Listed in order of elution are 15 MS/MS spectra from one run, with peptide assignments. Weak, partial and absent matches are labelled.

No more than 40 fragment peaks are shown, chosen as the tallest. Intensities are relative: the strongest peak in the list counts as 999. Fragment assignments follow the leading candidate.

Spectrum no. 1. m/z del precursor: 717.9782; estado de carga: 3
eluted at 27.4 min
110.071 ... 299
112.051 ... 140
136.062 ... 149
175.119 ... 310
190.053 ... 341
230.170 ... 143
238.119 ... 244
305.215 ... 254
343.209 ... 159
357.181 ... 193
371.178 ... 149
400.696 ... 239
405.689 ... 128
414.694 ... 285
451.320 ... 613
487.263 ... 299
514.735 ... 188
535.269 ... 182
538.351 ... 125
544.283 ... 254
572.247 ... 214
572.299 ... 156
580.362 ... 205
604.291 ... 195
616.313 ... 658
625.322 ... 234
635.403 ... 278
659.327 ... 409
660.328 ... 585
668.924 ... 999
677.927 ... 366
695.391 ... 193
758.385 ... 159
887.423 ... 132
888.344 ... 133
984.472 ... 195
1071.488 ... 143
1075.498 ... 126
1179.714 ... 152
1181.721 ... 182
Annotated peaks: 110.071 -> imm. H; 305.215 -> tag ion; 371.178 -> b4-H3PO4++; 414.694 -> b5-H3PO4++; 451.320 -> y1; 514.735 -> b7-H3PO4++; 535.269 -> b2; 572.247 -> b8-H3PO4++; 580.362 -> y2; 604.291 -> b3-H3PO4; 695.391 -> y3
Best candidate: (+304.21)-DDS(+79.97)HSAEDSEDEK(+304.21) (highly likely)

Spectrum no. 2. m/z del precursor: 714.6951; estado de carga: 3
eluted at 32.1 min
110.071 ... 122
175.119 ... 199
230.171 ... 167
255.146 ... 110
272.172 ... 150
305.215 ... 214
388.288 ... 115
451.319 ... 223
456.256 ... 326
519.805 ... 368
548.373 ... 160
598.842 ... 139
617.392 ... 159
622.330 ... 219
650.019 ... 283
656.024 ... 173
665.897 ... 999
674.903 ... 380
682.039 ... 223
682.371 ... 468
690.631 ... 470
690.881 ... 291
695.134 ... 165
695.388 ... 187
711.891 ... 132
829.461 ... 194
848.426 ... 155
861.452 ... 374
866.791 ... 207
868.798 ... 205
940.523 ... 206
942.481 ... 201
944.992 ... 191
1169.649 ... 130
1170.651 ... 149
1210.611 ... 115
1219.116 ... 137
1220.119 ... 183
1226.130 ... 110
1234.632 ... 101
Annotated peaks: 175.119 -> y1; 255.146 -> y2-NH3; 272.172 -> y2; 305.215 -> tag ion; 456.256 -> y4; 598.842 -> b6++; 622.330 -> y6-H3PO4; 682.039 -> p-H3PO4+++; 682.371 -> p-H3PO4+++ isotope; 711.891 -> b8++; 848.426 -> y8-H3PO4
Best candidate: (+304.21)-SDGEAK(+304.21)PEPS(+79.97)PSPR (highly likely)

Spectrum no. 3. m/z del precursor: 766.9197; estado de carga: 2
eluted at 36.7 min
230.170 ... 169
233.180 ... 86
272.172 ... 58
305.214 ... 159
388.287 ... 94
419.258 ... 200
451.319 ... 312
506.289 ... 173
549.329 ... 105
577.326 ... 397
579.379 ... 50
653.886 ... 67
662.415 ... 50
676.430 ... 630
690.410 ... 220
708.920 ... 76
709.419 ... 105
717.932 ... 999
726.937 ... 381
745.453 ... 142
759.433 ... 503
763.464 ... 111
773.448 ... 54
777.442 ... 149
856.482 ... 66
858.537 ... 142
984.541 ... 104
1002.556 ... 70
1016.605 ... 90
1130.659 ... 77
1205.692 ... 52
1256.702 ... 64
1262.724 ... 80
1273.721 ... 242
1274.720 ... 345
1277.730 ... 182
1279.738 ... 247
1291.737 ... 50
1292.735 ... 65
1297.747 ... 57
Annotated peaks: 305.214 -> tag ion; 419.258 -> b1; 451.319 -> y1; 506.289 -> b2; 549.329 -> a3; 577.326 -> b3; 579.379 -> y2; 662.415 -> a4; 676.430 -> y3; 690.410 -> b4; 717.932 -> p-H3PO4++; 745.453 -> y4-H3PO4; 759.433 -> b5-H3PO4; 856.482 -> b6-H3PO4; 858.537 -> y5-H3PO4; 984.541 -> b7-H3PO4; 1016.605 -> y7-H3PO4
Best candidate: (+304.21)-NSAIS(+79.97)PQK(+304.21) (almost certain)

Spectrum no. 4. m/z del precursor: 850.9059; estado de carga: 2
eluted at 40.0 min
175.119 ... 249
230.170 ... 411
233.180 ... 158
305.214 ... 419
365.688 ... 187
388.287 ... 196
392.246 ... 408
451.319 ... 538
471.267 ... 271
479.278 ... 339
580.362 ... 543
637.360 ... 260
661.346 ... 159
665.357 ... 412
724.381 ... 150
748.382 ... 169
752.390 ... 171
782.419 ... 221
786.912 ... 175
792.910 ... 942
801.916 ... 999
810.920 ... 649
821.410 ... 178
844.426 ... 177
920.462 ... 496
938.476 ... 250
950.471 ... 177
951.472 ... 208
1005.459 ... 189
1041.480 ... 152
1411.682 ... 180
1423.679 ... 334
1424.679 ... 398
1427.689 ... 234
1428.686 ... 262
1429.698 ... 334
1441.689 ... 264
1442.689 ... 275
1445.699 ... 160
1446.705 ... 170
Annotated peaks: 305.214 -> tag ion; 392.246 -> b1; 451.319 -> y1; 479.278 -> b2; 580.362 -> y2; 637.360 -> a3; 665.357 -> b3; 752.390 -> b4; 782.419 -> y4; 801.916 -> p-H3PO4++; 821.410 -> b5-H3PO4; 938.476 -> y6-H3PO4
Best candidate: (+304.21)-SSWSS(+79.97)SDEK(+304.21) (highly likely)

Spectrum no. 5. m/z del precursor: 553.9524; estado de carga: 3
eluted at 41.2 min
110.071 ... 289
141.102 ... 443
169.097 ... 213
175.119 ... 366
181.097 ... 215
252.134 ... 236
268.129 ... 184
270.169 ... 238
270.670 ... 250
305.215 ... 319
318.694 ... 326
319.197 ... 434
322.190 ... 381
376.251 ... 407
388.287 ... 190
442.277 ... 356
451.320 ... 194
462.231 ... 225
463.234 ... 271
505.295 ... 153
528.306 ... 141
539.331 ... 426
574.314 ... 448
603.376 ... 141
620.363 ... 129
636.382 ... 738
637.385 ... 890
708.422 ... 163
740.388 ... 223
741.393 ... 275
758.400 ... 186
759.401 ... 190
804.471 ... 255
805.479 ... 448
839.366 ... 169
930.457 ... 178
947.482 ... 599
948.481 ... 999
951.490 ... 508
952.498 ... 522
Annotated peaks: 175.119 -> y1; 252.134 -> internal PPG; 270.169 -> y5++; 305.215 -> tag ion; 318.694 -> y6++; 376.251 -> b1; 442.277 -> y4; 505.295 -> b2; 539.331 -> y5; 574.314 -> b3-H3PO4; 636.382 -> y6; 758.400 -> b5-H3PO4; 804.471 -> y8
Best candidate: (+304.21)-AES(+79.97)PSPAPPPGLR (highly likely); (+304.21)-AESPS(+79.97)PAPPPGLR (less likely)
Too few site-determining ions to place the modification firmly.

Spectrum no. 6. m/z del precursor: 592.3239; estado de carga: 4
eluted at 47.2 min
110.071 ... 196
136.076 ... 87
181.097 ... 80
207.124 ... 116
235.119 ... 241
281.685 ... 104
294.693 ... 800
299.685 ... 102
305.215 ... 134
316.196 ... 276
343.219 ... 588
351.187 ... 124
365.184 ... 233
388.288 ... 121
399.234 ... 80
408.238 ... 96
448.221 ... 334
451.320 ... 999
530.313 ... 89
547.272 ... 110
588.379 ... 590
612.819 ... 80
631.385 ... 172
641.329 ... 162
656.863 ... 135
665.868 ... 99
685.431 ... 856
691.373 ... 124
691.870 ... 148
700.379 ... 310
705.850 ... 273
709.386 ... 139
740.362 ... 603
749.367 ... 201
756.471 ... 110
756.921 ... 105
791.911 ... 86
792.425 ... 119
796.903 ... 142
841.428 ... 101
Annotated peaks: 110.071 -> imm. H; 207.124 -> internal PH-CO; 235.119 -> internal PH; 281.685 -> b2++; 294.693 -> y2++; 305.215 -> tag ion; 316.196 -> b3-H3PO4++; 343.219 -> y3++; 365.184 -> b3++; 408.238 -> b5-H3PO4++; 448.221 -> b5-H2O++; 451.320 -> y1; 547.272 -> b7-H2O++; 588.379 -> y2; 612.819 -> b8++; 631.385 -> b3-H3PO4; 641.329 -> b9++; 656.863 -> b10-H3PO4++; 685.431 -> y3; 700.379 -> b11-H3PO4++; 705.850 -> b10++; 740.362 -> b11-H2O++; 749.367 -> b11++; 756.471 -> y4; 756.921 -> b12-H3PO4++; 796.903 -> b12-H2O++; 841.428 -> b13++
Best candidate: (+304.21)-TRS(+79.97)PSPTLGESLAPHK(+304.21) (highly likely)

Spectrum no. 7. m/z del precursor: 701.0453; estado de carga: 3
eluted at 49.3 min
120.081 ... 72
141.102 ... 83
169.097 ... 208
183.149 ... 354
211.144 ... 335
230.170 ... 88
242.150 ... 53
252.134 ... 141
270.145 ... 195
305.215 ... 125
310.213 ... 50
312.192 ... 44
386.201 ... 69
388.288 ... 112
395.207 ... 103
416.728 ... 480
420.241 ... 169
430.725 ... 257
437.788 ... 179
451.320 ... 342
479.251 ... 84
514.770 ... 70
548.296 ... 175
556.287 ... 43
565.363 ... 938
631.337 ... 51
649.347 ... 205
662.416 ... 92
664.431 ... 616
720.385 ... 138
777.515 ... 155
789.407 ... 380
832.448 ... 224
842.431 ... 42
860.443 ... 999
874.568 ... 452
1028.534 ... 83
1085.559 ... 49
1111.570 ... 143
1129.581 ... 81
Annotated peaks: 141.102 -> internal AP-CO; 169.097 -> internal AP; 183.149 -> internal PL-CO; 211.144 -> internal PL; 252.134 -> internal PAT-H2O; 270.145 -> internal PAT; 305.215 -> tag ion; 310.213 -> internal PLV; 312.192 -> internal TPL; 420.241 -> b1; 437.788 -> y5++; 451.320 -> y1; 548.296 -> b2; 565.363 -> y2; 631.337 -> b3-H2O; 649.347 -> b3; 664.431 -> y3; 720.385 -> b4; 777.515 -> y4; 789.407 -> b5-H3PO4; 832.448 -> y13-H2O++; 860.443 -> b6-H3PO4; 874.568 -> y5; 1028.534 -> b8-H3PO4; 1129.581 -> b9-H3PO4
Best candidate: (+304.21)-DQTAS(+79.97)APATPLVNK(+304.21) (almost certain)

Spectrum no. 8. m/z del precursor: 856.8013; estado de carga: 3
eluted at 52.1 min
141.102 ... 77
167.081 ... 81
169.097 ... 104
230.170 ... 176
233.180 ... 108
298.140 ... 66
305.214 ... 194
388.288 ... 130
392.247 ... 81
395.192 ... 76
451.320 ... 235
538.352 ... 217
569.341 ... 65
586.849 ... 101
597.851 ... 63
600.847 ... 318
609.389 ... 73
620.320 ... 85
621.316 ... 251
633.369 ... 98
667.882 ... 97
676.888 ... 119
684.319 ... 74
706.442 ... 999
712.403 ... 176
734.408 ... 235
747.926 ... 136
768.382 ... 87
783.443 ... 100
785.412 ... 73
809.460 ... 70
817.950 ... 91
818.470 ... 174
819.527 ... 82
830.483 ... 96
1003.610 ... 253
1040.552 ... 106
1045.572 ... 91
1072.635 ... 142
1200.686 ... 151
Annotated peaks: 141.102 -> internal PA-CO; 169.097 -> internal PA; 305.214 -> tag ion; 392.247 -> b1; 451.320 -> y1; 538.352 -> y2; 600.847 -> b6++; 609.389 -> y3; 621.316 -> b4; 706.442 -> y4; 734.408 -> b9-H3PO4++; 768.382 -> b5; 819.527 -> y5; 1003.610 -> y7; 1072.635 -> y8-H3PO4; 1200.686 -> b6
Best candidate: (+304.21)-SGGDFK(+304.21)PTS(+79.97)PSLPASK(+304.21) (highly likely)

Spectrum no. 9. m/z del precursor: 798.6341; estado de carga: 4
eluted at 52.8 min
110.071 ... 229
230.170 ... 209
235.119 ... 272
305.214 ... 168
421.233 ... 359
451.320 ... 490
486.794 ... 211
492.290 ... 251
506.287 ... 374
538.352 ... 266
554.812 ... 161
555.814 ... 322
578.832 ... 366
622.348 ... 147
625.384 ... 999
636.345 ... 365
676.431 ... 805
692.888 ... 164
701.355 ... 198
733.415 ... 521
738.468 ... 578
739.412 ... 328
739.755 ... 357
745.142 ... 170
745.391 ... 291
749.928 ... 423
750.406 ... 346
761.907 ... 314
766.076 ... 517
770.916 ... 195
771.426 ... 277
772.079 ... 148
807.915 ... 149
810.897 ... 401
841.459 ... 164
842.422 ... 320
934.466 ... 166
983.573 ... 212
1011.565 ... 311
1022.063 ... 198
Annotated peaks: 110.071 -> imm. H; 235.119 -> internal PH; 305.214 -> tag ion; 421.233 -> b4++; 451.320 -> y1; 486.794 -> y6++; 506.287 -> b6++; 538.352 -> y2; 554.812 -> b7++; 625.384 -> y3; 636.345 -> b8++; 692.888 -> b9++; 738.468 -> y4; 750.406 -> b10++; 807.915 -> b11++; 841.459 -> b4; 842.422 -> b12-H3PO4++; 934.466 -> b14-H3PO4++; 983.573 -> a6; 1011.565 -> b6
Best candidate: (+304.21)-RHQDGLPYIDDS(+79.97)PSSS(+79.97)PHLSSK(+304.21) (more likely than not); (+304.21)-RHQDGLPYIDDS(+79.97)PSS(+79.97)SPHLSSK(+304.21) (less likely); (+304.21)-RHQDGLPYIDDS(+79.97)PS(+79.97)SSPHLSSK(+304.21) (less likely)
Too few site-determining ions to place the modification firmly.

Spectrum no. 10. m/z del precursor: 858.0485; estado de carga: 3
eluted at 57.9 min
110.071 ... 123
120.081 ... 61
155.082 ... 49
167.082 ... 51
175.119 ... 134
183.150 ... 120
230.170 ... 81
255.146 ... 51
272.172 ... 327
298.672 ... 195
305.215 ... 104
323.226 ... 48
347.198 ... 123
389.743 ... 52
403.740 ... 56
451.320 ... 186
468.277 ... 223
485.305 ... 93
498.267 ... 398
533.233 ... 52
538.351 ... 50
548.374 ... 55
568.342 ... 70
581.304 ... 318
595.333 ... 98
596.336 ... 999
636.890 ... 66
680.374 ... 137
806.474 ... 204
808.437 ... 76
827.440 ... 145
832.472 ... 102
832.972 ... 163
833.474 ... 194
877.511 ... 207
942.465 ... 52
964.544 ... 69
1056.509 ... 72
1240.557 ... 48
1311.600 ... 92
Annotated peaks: 120.081 -> imm. F; 175.119 -> y1; 255.146 -> y2-NH3; 272.172 -> y2; 305.215 -> tag ion; 468.277 -> b1; 498.267 -> y4; 568.342 -> a2; 581.304 -> y5-H3PO4; 596.336 -> b2; 680.374 -> y6-H3PO4; 806.474 -> b4; 827.440 -> y7-H3PO4; 877.511 -> b5; 942.465 -> y8-H3PO4; 964.544 -> b6; 1056.509 -> y9-H3PO4
Best candidate: (+304.21)-YQPLASTAS(+79.97)DNDFVT(+79.97)PEPR (more likely than not); (+304.21)-YQPLAST(+79.97)ASDNDFVT(+79.97)PEPR (less likely)
Too few site-determining ions to place the modification firmly.

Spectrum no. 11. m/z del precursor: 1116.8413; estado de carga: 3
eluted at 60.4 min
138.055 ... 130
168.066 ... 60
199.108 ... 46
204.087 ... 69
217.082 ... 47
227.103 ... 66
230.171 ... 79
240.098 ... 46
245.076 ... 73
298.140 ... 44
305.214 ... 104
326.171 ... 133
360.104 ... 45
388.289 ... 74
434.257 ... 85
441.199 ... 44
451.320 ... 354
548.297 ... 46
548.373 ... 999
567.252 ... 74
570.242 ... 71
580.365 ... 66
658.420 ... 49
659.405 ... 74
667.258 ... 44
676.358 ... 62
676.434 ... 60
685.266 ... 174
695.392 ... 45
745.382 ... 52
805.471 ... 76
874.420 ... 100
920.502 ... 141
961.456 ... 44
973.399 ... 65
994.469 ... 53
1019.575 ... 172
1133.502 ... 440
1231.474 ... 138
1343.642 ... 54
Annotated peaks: 217.082 -> internal ES; 245.076 -> internal DE; 305.214 -> tag ion; 326.171 -> internal DPL; 360.104 -> internal DED; 434.257 -> b1; 441.199 -> internal DPLD; 451.320 -> y1; 548.297 -> b2; 548.373 -> y2; 570.242 -> internal PLDED; 658.420 -> y3-H2O; 659.405 -> y3-NH3; 676.358 -> b4; 676.434 -> y3; 685.266 -> internal PLDEDD; 745.382 -> b5-H3PO4; 805.471 -> y4; 874.420 -> b6-H3PO4; 920.502 -> y5; 961.456 -> b7-H3PO4; 1019.575 -> y6; 1133.502 -> b9-H3PO4; 1231.474 -> b9; 1343.642 -> b11-H3PO4
Best candidate: (+304.21)-ENGAS(+79.97)ESGDPLDEDDVDTVVDEQPK(+304.21) (more likely than not); (+304.21)-ENGASES(+79.97)GDPLDEDDVDTVVDEQPK(+304.21) (less likely)
Too few site-determining ions to place the modification firmly.

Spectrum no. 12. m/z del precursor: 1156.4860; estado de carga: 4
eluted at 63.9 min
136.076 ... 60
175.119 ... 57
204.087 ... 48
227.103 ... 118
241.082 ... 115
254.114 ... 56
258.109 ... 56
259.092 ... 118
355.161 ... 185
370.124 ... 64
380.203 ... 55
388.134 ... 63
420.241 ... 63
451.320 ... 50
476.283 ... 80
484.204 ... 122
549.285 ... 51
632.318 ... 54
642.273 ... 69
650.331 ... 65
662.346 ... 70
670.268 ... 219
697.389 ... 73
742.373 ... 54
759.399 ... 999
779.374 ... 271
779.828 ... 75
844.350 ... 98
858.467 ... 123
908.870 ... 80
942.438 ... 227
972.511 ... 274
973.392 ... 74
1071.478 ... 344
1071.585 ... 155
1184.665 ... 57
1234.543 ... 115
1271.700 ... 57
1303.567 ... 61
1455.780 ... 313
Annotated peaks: 136.076 -> imm. Y; 175.119 -> y1; 227.103 -> internal PE; 241.082 -> internal EE-H2O; 258.109 -> internal EQ; 259.092 -> internal EE; 355.161 -> internal PEQ; 370.124 -> internal EEE-H2O; 380.203 -> y7++; 388.134 -> internal EEE; 420.241 -> b1; 476.283 -> y4; 484.204 -> internal PEQE; 549.285 -> b2; 632.318 -> b3-H2O; 650.331 -> b3; 662.346 -> y6; 670.268 -> internal PEQEGE; 742.373 -> y7-NH3; 759.399 -> y7; 779.374 -> b4; 858.467 -> y8; 942.438 -> b5; 972.511 -> y9; 1071.478 -> b6; 1071.585 -> y10; 1184.665 -> y11; 1234.543 -> b7; 1271.700 -> y12; 1303.567 -> b8-H3PO4; 1455.780 -> y14
Best candidate: (+304.21)-DETEYEYS(+79.97)GS(+79.97)EEEEEEVPEQEGEPSSIVNVPGESTLR (highly likely)

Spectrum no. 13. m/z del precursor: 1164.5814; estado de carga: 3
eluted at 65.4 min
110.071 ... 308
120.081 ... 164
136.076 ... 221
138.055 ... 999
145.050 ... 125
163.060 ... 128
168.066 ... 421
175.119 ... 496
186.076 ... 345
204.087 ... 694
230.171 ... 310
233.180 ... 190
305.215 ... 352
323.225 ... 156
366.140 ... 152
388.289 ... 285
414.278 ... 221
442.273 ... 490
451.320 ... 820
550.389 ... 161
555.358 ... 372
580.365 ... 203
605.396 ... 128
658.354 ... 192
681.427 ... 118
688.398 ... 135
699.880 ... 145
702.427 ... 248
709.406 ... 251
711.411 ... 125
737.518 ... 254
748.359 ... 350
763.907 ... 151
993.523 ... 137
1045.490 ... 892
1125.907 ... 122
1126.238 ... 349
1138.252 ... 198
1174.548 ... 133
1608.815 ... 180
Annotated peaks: 110.071 -> imm. H; 120.081 -> imm. F; 175.119 -> y1; 305.215 -> tag ion; 414.278 -> a1; 442.273 -> b1; 555.358 -> b2; 658.354 -> b9-H3PO4++; 702.427 -> b3; 748.359 -> y8; 1045.490 -> y11
Best candidate: (+304.21)-HLFS(+79.97)STENLAAGSWK(+304.21)EPAEGGGLSSDR (about even); (+304.21)-HLFSS(+79.97)TENLAAGSWK(+304.21)EPAEGGGLSSDR (less likely); (+304.21)-HLFSST(+79.97)ENLAAGSWK(+304.21)EPAEGGGLSSDR (less likely)
Too few site-determining ions to place the modification firmly.

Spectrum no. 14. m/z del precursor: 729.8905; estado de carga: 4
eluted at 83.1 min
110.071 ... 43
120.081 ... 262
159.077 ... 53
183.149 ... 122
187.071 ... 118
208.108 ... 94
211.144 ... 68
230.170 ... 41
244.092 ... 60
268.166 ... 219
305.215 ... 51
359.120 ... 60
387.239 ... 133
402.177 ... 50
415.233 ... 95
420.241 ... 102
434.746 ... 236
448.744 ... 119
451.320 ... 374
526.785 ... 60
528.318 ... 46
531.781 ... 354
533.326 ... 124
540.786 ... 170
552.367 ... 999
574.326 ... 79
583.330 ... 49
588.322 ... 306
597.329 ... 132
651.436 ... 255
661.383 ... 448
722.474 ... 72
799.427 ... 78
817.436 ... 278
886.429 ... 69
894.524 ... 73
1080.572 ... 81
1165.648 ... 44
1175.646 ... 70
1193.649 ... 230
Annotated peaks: 120.081 -> imm. F; 159.077 -> internal GE-CO; 183.149 -> internal LP-CO; 187.071 -> internal GE; 211.144 -> internal LP; 244.092 -> internal GEG; 268.166 -> internal PLG; 305.215 -> tag ion; 359.120 -> internal GEGD; 415.233 -> internal PLGF; 420.241 -> b1; 451.320 -> y1; 528.318 -> internal PLGFL; 533.326 -> b2; 552.367 -> y2; 651.436 -> y3; 661.383 -> b3; 722.474 -> y4; 817.436 -> b5-H3PO4; 894.524 -> y6; 1080.572 -> y8; 1175.646 -> y9-H2O
Best candidate: (+304.21)-DLQSS(+79.97)PPSLPLGFLGEGDAVTK(+304.21) (more likely than not); (+304.21)-DLQS(+79.97)SPPSLPLGFLGEGDAVTK(+304.21) (less likely)
Too few site-determining ions to place the modification firmly.

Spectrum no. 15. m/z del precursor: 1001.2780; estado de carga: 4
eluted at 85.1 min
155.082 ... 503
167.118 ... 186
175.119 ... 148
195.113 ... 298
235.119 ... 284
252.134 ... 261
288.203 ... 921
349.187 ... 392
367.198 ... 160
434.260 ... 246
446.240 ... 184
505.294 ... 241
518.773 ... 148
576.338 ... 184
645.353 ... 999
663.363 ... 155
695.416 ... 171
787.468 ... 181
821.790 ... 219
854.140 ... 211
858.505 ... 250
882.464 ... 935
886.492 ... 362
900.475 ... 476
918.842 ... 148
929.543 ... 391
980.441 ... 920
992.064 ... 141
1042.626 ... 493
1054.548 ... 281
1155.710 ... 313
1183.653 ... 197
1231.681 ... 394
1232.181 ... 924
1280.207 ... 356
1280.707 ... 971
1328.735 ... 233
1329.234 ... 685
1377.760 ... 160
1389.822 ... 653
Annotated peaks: 155.082 -> internal PG; 167.118 -> internal PP-CO; 175.119 -> y1; 195.113 -> internal PP; 235.119 -> internal PH; 252.134 -> internal PGP; 288.203 -> y2; 349.187 -> internal PGPP; 434.260 -> b1; 446.240 -> internal PGPPP; 505.294 -> b2; 576.338 -> b3; 645.353 -> b4-H3PO4; 695.416 -> y13++; 787.468 -> y7; 858.505 -> y8; 900.475 -> b7-H3PO4; 929.543 -> y9; 980.441 -> b7-H2O; 1042.626 -> y10; 1054.548 -> b9-H3PO4; 1155.710 -> y11; 1231.681 -> y27++; 1232.181 -> y27++ isotope; 1280.207 -> y28++; 1280.707 -> y28++ isotope; 1328.735 -> y29++; 1329.234 -> y29++ isotope; 1389.822 -> y13
Best candidate: (+304.21)-EAAS(+79.97)PGTPGPPPPPPAASGPGPGAAAAPHLLAASILADLR (more likely than not); (+304.21)-EAASPGT(+79.97)PGPPPPPPAASGPGPGAAAAPHLLAASILADLR (less likely)
Too few site-determining ions to place the modification firmly.

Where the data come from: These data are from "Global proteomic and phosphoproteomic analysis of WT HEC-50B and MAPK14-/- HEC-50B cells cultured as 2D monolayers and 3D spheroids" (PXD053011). The sample comes from Homo sapiens. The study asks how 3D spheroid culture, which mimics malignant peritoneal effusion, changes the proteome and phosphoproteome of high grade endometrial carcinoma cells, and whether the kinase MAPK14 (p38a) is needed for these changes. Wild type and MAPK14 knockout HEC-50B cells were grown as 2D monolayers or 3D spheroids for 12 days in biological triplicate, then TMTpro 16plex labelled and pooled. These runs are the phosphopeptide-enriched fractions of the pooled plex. Sample details: strain: HEC-50B; material: cells; time: 12 days culture; extract: phosphopeptides (Fe-NTA enrichment); mixed conditions: wild type and MAPK14 knockout, 2D monolayer and 3D spheroid; fraction: 1. The proteins underwent trypsin digestion. Which instrument and fragmentation? Orbitrap Exploris 480 and HCD.